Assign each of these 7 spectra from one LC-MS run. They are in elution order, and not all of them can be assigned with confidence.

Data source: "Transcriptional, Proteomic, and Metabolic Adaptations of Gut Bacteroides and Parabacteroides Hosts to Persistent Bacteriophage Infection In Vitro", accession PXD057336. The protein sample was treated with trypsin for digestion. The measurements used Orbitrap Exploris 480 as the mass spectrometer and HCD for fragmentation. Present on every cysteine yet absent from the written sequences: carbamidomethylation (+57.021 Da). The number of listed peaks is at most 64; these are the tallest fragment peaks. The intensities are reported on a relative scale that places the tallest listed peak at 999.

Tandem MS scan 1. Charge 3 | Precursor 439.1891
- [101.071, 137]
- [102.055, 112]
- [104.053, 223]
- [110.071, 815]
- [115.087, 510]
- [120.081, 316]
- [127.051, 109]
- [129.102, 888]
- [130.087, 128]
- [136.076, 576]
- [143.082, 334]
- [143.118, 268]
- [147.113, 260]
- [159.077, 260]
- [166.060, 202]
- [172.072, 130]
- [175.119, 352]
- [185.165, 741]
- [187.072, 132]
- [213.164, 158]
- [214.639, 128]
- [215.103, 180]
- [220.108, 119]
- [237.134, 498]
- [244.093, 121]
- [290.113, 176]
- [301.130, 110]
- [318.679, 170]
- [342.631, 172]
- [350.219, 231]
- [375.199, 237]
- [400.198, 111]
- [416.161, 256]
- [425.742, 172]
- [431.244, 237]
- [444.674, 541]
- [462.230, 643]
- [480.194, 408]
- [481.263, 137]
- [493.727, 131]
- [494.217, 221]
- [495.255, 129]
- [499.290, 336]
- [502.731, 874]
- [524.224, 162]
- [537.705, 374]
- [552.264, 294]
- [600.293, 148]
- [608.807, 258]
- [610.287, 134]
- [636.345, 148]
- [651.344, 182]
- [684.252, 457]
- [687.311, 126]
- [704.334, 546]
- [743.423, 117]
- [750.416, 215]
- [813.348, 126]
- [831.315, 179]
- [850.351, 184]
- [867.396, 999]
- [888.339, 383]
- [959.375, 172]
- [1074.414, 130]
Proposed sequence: AAVDAGFCD(-18.01)HDR
Posterior probability: 0.45
Alternative assignments: AAVDAGFCDHD(-18.01)R, 0.45
The site of the modification is ambiguous.
Precursor neutral mass: 1314.545 Da
Fragment assignments (top candidate):
- [101.071, 137] ?
- [102.055, 112] ?
- [104.053, 223] ?
- [110.071, 815] imm. H
- [115.087, 510] a2
- [120.081, 316] imm. F
- [127.051, 109] ?
- [129.102, 888] ?
- [130.087, 128] ?
- [136.076, 576] ?
- [143.082, 334] b2
- [143.118, 268] ?
- [147.113, 260] ?
- [159.077, 260] ?
- [166.060, 202] ?
- [172.072, 130] ?
- [175.119, 352] y1
- [185.165, 741] ?
- [187.072, 132] ?
- [213.164, 158] ?
- [214.639, 128] ?
- [215.103, 180] ?
- [220.108, 119] ?
- [237.134, 498] ?
- [244.093, 121] int(DAG)
- [290.113, 176] ?
- [301.130, 110] ?
- [318.679, 170] ?
- [342.631, 172] y5(2+)
- [350.219, 231] ?
- [375.199, 237] ?
- [400.198, 111] ?
- [416.161, 256] y6(2+)
- [425.742, 172] ?
- [431.244, 237] ?
- [444.674, 541] y7(2+)
- [462.230, 643] ?
- [480.194, 408] y8(2+)
- [481.263, 137] ?
- [493.727, 131] ?
- [494.217, 221] ?
- [495.255, 129] ?
- [499.290, 336] ?
- [502.731, 874] ?
- [524.224, 162] y4
- [537.705, 374] y9(2+)
- [552.264, 294] ?
- [600.293, 148] ?
- [608.807, 258] ?
- [610.287, 134] ?
- [636.345, 148] ?
- [651.344, 182] ?
- [684.252, 457] y5
- [687.311, 126] ?
- [704.334, 546] ?
- [743.423, 117] ?
- [750.416, 215] ?
- [813.348, 126] ?
- [831.315, 179] y6
- [850.351, 184] ?
- [867.396, 999] ?
- [888.339, 383] y7
- [959.375, 172] y8
- [1074.414, 130] y9

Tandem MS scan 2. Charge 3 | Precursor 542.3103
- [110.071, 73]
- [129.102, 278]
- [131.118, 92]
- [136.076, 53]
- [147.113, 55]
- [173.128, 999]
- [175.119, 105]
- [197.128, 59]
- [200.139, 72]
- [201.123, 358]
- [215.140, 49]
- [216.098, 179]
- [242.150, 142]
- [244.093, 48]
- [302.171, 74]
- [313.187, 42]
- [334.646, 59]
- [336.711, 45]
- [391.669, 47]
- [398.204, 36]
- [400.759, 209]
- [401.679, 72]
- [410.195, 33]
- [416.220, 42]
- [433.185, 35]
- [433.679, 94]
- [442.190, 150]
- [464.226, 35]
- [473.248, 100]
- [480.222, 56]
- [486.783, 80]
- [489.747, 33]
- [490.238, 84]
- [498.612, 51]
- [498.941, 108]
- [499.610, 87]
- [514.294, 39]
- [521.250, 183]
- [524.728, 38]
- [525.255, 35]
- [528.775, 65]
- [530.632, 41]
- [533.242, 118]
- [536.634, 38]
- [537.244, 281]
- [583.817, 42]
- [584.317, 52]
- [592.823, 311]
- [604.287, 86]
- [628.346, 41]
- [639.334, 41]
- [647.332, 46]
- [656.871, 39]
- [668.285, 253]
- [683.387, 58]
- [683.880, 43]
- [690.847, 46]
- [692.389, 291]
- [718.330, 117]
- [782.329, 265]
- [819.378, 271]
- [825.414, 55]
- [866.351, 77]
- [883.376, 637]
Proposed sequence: LQAKPN(+0.98)GDDRLLRK
Posterior probability: 0.85
Alternative assignments: something unlisted, 0.15
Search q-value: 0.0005 | Protein match: Large ribosomal subunit protein uL13 (rplM, A0A139LT76) | Precursor neutral mass: 1623.909 Da | Order not fixed by the main ion series: L1-Q2, P5-N6, G7-D8, D9-R13
Fragment assignments:
- [110.071, 73] ?
- [129.102, 278] y1-H2O
- [131.118, 92] ?
- [136.076, 53] ?
- [147.113, 55] y1
- [173.128, 999] ?
- [175.119, 105] ?
- [197.128, 59] ?
- [200.139, 72] y3-NH3(2+)
- [201.123, 358] ?
- [215.140, 49] ?
- [216.098, 179] ?
- [242.150, 142] b2
- [244.093, 48] ?
- [302.171, 74] ?
- [313.187, 42] b3
- [334.646, 59] ?
- [336.711, 45] ?
- [391.669, 47] ?
- [398.204, 36] ?
- [400.759, 209] y6(2+)
- [401.679, 72] ?
- [410.195, 33] ?
- [416.220, 42] ?
- [433.185, 35] ?
- [433.679, 94] ?
- [442.190, 150] ?
- [464.226, 35] ?
- [473.248, 100] ?
- [480.222, 56] ?
- [486.783, 80] y8(2+)
- [489.747, 33] ?
- [490.238, 84] ?
- [498.612, 51] ?
- [498.941, 108] ?
- [499.610, 87] ?
- [514.294, 39] ?
- [521.250, 183] ?
- [524.728, 38] ?
- [525.255, 35] ?
- [528.775, 65] ?
- [530.632, 41] ?
- [533.242, 118] ?
- [536.634, 38] precursor-NH3(3+)
- [537.244, 281] ?
- [583.817, 42] y10-H2O(2+)
- [584.317, 52] y10-H2O(2+) M+1
- [592.823, 311] y10(2+)
- [604.287, 86] ?
- [628.346, 41] ?
- [639.334, 41] ?
- [647.332, 46] ?
- [656.871, 39] y11(2+)
- [668.285, 253] ?
- [683.387, 58] y12-H2O(2+)
- [683.880, 43] y12-NH3(2+)
- [690.847, 46] ?
- [692.389, 291] y12(2+)
- [718.330, 117] ?
- [782.329, 265] ?
- [819.378, 271] ?
- [825.414, 55] b8
- [866.351, 77] ?
- [883.376, 637] ?

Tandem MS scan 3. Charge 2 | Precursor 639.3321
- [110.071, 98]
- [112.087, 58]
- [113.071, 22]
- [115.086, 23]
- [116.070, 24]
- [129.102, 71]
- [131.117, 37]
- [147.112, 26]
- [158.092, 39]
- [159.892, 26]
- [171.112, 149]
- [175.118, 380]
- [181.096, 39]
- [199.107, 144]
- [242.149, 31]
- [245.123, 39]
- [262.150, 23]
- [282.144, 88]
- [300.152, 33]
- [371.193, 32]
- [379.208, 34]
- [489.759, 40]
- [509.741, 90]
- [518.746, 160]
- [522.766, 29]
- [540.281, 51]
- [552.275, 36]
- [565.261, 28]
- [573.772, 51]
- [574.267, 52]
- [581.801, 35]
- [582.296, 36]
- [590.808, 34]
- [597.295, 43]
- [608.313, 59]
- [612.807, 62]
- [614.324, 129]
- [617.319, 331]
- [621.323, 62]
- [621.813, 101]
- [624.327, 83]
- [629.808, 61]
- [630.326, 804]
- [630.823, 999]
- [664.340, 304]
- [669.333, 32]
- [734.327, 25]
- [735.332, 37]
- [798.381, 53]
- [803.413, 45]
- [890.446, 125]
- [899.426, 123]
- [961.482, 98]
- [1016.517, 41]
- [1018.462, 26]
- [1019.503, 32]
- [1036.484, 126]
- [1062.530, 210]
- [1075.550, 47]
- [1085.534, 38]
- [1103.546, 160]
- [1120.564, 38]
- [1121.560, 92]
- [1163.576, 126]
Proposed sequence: PTTASRPFSASR
Posterior probability: 0.99
Alternative assignments: -
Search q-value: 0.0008 | Precursor neutral mass: 1276.650 Da | Order not fixed by the main ion series: S5-R6, P7-A10
Fragment assignments:
- [110.071, 98] ?
- [112.087, 58] imm. R-NH3
- [113.071, 22] ?
- [115.086, 23] ?
- [116.070, 24] ?
- [129.102, 71] ?
- [131.117, 37] ?
- [147.112, 26] ?
- [158.092, 39] y1-NH3
- [159.892, 26] ?
- [171.112, 149] a2
- [175.118, 380] y1
- [181.096, 39] b2-H2O
- [199.107, 144] b2
- [242.149, 31] ?
- [245.123, 39] y2-NH3
- [262.150, 23] y2
- [282.144, 88] b3-H2O
- [300.152, 33] b3
- [371.193, 32] b4
- [379.208, 34] ?
- [489.759, 40] y9(2+)
- [509.741, 90] ?
- [518.746, 160] ?
- [522.766, 29] ?
- [540.281, 51] y10(2+)
- [552.275, 36] b11(2+)
- [565.261, 28] ?
- [573.772, 51] ?
- [574.267, 52] ?
- [581.801, 35] y11-H2O(2+)
- [582.296, 36] y11-NH3(2+)
- [590.808, 34] y11(2+)
- [597.295, 43] b6-NH3
- [608.313, 59] ?
- [612.807, 62] ?
- [614.324, 129] b6
- [617.319, 331] ?
- [621.323, 62] ?
- [621.813, 101] ?
- [624.327, 83] ?
- [629.808, 61] ?
- [630.326, 804] precursor-H2O(2+)
- [630.823, 999] precursor-NH3(2+)
- [664.340, 304] y6
- [669.333, 32] ?
- [734.327, 25] ?
- [735.332, 37] ?
- [798.381, 53] ?
- [803.413, 45] y7-NH3
- [890.446, 125] y8-NH3
- [899.426, 123] ?
- [961.482, 98] y9-NH3
- [1016.517, 41] b10
- [1018.462, 26] ?
- [1019.503, 32] ?
- [1036.484, 126] ?
- [1062.530, 210] y10-NH3
- [1075.550, 47] a11
- [1085.534, 38] b11-H2O
- [1103.546, 160] b11
- [1120.564, 38] ?
- [1121.560, 92] ?
- [1163.576, 126] y11-NH3

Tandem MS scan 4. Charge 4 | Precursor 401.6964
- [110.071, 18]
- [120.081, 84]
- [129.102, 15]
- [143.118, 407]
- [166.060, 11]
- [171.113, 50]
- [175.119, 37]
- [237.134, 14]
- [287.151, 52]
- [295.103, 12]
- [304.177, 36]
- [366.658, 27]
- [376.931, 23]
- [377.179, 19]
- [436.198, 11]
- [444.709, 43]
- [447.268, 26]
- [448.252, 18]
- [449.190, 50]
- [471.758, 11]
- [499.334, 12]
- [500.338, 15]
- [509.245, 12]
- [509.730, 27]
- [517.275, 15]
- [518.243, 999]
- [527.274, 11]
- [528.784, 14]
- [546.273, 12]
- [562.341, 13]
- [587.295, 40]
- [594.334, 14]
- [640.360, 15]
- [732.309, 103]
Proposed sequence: VHSSCATGD(-18.01)IFGSKR
Posterior probability: 0.20
Alternative assignments: VHSSCAT(-18.01)GDIFGSKR, 0.15; something unlisted, 0.65
The site of the modification is ambiguous.
Precursor neutral mass: 1602.756 Da
Fragment assignments (top candidate):
- [110.071, 18] imm. H
- [120.081, 84] imm. F
- [129.102, 15] ?
- [143.118, 407] ?
- [166.060, 11] ?
- [171.113, 50] ?
- [175.119, 37] y1
- [237.134, 14] b2
- [287.151, 52] ?
- [295.103, 12] ?
- [304.177, 36] ?
- [366.658, 27] ?
- [376.931, 23] y14(4+)
- [377.179, 19] y14(4+) M+1
- [436.198, 11] ?
- [444.709, 43] ?
- [447.268, 26] y4
- [448.252, 18] ?
- [449.190, 50] ?
- [471.758, 11] ?
- [499.334, 12] ?
- [500.338, 15] ?
- [509.245, 12] ?
- [509.730, 27] ?
- [517.275, 15] y10(2+)
- [518.243, 999] ?
- [527.274, 11] ?
- [528.784, 14] ?
- [546.273, 12] ?
- [562.341, 13] ?
- [587.295, 40] ?
- [594.334, 14] y5
- [640.360, 15] ?
- [732.309, 103] ?

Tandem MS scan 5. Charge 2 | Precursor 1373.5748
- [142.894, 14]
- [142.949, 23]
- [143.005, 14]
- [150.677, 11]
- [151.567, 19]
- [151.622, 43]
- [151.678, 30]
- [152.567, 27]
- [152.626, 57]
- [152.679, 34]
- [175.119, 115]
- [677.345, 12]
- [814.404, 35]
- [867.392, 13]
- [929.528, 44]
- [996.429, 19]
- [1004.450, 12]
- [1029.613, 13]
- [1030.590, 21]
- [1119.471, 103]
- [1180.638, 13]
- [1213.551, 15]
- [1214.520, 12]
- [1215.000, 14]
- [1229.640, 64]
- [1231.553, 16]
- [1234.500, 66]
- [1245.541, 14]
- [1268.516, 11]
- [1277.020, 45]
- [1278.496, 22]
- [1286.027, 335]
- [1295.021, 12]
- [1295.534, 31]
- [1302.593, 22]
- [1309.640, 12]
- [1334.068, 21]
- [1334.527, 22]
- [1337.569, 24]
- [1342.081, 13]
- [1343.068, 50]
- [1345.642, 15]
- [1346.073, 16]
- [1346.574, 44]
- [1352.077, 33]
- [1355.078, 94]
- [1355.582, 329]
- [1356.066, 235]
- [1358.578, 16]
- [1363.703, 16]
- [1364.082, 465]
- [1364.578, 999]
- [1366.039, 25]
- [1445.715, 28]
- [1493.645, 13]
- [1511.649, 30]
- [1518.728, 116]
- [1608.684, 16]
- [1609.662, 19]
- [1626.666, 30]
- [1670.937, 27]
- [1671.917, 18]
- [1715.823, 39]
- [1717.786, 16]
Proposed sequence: STENETWRDDSSNEENSGNRFDR selected as M+1
Posterior probability: 0.85
Alternative assignments: something unlisted, 0.15
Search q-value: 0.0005 | Precursor neutral mass: 2745.135 Da (M+1 peak) | Order not fixed by the main ion series: S1-E3, N4-R8, N13-D22
Fragment assignments:
- [142.894, 14] ?
- [142.949, 23] ?
- [143.005, 14] ?
- [150.677, 11] ?
- [151.567, 19] ?
- [151.622, 43] ?
- [151.678, 30] ?
- [152.567, 27] ?
- [152.626, 57] ?
- [152.679, 34] ?
- [175.119, 115] y1
- [677.345, 12] ?
- [814.404, 35] ?
- [867.392, 13] ?
- [929.528, 44] ?
- [996.429, 19] ?
- [1004.450, 12] b8
- [1029.613, 13] ?
- [1030.590, 21] ?
- [1119.471, 103] b9
- [1180.638, 13] ?
- [1213.551, 15] ?
- [1214.520, 12] y20(2+)
- [1215.000, 14] ?
- [1229.640, 64] ?
- [1231.553, 16] ?
- [1234.500, 66] b10
- [1245.541, 14] ?
- [1268.516, 11] ?
- [1277.020, 45] b22-H2O(2+)
- [1278.496, 22] ?
- [1286.027, 335] b22(2+)
- [1295.021, 12] ?
- [1295.534, 31] ?
- [1302.593, 22] ?
- [1309.640, 12] ?
- [1334.068, 21] ?
- [1334.527, 22] ?
- [1337.569, 24] y11
- [1342.081, 13] ?
- [1343.068, 50] ?
- [1345.642, 15] ?
- [1346.073, 16] ?
- [1346.574, 44] ?
- [1352.077, 33] ?
- [1355.078, 94] ?
- [1355.582, 329] ?
- [1356.066, 235] ?
- [1358.578, 16] ?
- [1363.703, 16] ?
- [1364.082, 465] precursor-H2O(2+)
- [1364.578, 999] precursor-NH3(2+)
- [1366.039, 25] ?
- [1445.715, 28] ?
- [1493.645, 13] y13-H2O
- [1511.649, 30] y13
- [1518.728, 116] ?
- [1608.684, 16] y14-H2O
- [1609.662, 19] y14-NH3
- [1626.666, 30] y14
- [1670.937, 27] ?
- [1671.917, 18] ?
- [1715.823, 39] ?
- [1717.786, 16] ?

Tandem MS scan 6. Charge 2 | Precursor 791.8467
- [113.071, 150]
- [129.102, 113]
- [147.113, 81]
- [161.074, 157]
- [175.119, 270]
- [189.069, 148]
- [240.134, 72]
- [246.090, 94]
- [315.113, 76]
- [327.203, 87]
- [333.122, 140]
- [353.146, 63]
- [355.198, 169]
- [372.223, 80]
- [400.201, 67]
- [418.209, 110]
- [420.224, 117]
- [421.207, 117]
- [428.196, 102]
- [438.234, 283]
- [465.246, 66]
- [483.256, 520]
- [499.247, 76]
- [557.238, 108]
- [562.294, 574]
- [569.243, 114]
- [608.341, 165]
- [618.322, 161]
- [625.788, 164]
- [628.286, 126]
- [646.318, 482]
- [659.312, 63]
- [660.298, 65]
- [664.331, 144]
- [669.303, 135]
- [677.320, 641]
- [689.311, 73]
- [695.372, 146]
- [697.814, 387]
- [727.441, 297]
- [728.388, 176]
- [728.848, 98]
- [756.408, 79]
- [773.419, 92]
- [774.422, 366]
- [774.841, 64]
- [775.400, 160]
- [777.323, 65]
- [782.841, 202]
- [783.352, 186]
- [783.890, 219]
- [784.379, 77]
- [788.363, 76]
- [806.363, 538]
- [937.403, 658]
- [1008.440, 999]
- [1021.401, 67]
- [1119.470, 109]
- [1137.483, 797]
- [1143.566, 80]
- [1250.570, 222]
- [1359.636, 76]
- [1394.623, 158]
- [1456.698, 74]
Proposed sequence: GMGSLEAMEN(+0.98)GSKDR
Posterior probability: 0.99
Alternative assignments: -
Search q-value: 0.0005 | Precursor neutral mass: 1581.679 Da | Order not fixed by the main ion series: G1-M2, G11-D14
Fragment assignments:
- [113.071, 150] ?
- [129.102, 113] ?
- [147.113, 81] ?
- [161.074, 157] a2
- [175.119, 270] y1
- [189.069, 148] b2
- [240.134, 72] ?
- [246.090, 94] b3
- [315.113, 76] b4-H2O
- [327.203, 87] ?
- [333.122, 140] b4
- [353.146, 63] ?
- [355.198, 169] ?
- [372.223, 80] ?
- [400.201, 67] ?
- [418.209, 110] ?
- [420.224, 117] ?
- [421.207, 117] ?
- [428.196, 102] b5-H2O
- [438.234, 283] ?
- [465.246, 66] ?
- [483.256, 520] ?
- [499.247, 76] ?
- [557.238, 108] b6-H2O
- [562.294, 574] y5
- [569.243, 114] y10(2+)
- [608.341, 165] ?
- [618.322, 161] ?
- [625.788, 164] y11(2+)
- [628.286, 126] ?
- [646.318, 482] ?
- [659.312, 63] y6-H2O
- [660.298, 65] y6-NH3
- [664.331, 144] ?
- [669.303, 135] y12(2+)
- [677.320, 641] y6
- [689.311, 73] ?
- [695.372, 146] ?
- [697.814, 387] y13(2+)
- [727.441, 297] ?
- [728.388, 176] ?
- [728.848, 98] ?
- [756.408, 79] ?
- [773.419, 92] ?
- [774.422, 366] ?
- [774.841, 64] ?
- [775.400, 160] ?
- [777.323, 65] b8
- [782.841, 202] precursor-H2O(2+)
- [783.352, 186] ?
- [783.890, 219] ?
- [784.379, 77] ?
- [788.363, 76] ?
- [806.363, 538] y7
- [937.403, 658] y8
- [1008.440, 999] y9
- [1021.401, 67] b10
- [1119.470, 109] y10-H2O
- [1137.483, 797] y10
- [1143.566, 80] ?
- [1250.570, 222] y11
- [1359.636, 76] ?
- [1394.623, 158] y13
- [1456.698, 74] ?

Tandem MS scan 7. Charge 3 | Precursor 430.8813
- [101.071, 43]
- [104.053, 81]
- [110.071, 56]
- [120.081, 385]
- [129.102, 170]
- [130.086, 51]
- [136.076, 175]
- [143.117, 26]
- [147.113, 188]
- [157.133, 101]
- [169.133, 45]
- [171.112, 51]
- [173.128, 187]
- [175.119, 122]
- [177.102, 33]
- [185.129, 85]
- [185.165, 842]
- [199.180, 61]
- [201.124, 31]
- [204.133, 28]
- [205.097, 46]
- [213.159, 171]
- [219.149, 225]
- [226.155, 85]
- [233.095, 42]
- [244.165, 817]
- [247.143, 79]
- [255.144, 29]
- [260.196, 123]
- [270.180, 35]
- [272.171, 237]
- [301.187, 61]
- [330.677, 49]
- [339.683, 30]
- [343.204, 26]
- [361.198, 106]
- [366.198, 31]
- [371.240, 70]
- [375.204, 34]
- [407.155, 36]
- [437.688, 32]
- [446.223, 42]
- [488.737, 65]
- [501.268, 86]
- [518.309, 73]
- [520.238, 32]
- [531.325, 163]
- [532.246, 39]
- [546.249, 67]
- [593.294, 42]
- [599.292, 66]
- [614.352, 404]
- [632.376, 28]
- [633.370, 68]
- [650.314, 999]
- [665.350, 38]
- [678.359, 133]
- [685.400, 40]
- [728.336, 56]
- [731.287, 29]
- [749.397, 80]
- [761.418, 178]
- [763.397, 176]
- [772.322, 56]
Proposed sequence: YLHDDQFVPR selected as M+1
Posterior probability: 0.70
Alternative assignments: something unlisted, 0.30
Precursor neutral mass: 1289.622 Da (M+1 peak)
Fragment assignments:
- [101.071, 43] imm. Q
- [104.053, 81] ?
- [110.071, 56] imm. H
- [120.081, 385] imm. F
- [129.102, 170] ?
- [130.086, 51] ?
- [136.076, 175] imm. Y
- [143.117, 26] ?
- [147.113, 188] ?
- [157.133, 101] ?
- [169.133, 45] ?
- [171.112, 51] ?
- [173.128, 187] ?
- [175.119, 122] y1
- [177.102, 33] ?
- [185.129, 85] ?
- [185.165, 842] ?
- [199.180, 61] ?
- [201.124, 31] ?
- [204.133, 28] ?
- [205.097, 46] ?
- [213.159, 171] ?
- [219.149, 225] ?
- [226.155, 85] ?
- [233.095, 42] ?
- [244.165, 817] ?
- [247.143, 79] ?
- [255.144, 29] y2-NH3
- [260.196, 123] ?
- [270.180, 35] ?
- [272.171, 237] y2
- [301.187, 61] ?
- [330.677, 49] ?
- [339.683, 30] ?
- [343.204, 26] ?
- [361.198, 106] ?
- [366.198, 31] ?
- [371.240, 70] y3
- [375.204, 34] ?
- [407.155, 36] ?
- [437.688, 32] ?
- [446.223, 42] ?
- [488.737, 65] ?
- [501.268, 86] ?
- [518.309, 73] y4
- [520.238, 32] ?
- [531.325, 163] ?
- [532.246, 39] ?
- [546.249, 67] ?
- [593.294, 42] ?
- [599.292, 66] ?
- [614.352, 404] ?
- [632.376, 28] ?
- [633.370, 68] ?
- [650.314, 999] ?
- [665.350, 38] ?
- [678.359, 133] ?
- [685.400, 40] ?
- [728.336, 56] ?
- [731.287, 29] ?
- [749.397, 80] ?
- [761.418, 178] ?
- [763.397, 176] ?
- [772.322, 56] b6